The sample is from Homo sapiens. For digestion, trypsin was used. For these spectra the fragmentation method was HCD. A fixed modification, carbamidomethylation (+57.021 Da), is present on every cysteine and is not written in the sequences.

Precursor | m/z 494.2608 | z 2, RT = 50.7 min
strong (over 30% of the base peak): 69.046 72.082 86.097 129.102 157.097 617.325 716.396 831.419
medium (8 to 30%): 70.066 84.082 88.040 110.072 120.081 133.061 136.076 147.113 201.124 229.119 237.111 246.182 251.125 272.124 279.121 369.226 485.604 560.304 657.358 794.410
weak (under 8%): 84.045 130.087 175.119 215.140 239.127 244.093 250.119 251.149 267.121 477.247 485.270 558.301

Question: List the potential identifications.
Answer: (+43.01)-LDVGNAEVK
Estimated probability: 0.99

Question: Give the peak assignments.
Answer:
- immonium V, 72.082
- immonium E-H2O, 84.045
- immonium K-NH3, 84.082
- immonium L/I, 86.097
- immonium D, 88.040
- a1, 129.102
- y1-NH3, 130.087
- y1, 147.113
- b1, 157.097
- int. EV-CO, 201.124
- int. EV, 229.119
- y2, 246.182
- b2, 272.124
- y5, 560.304
- y6, 617.325
- y7, 716.396
- y8, 831.419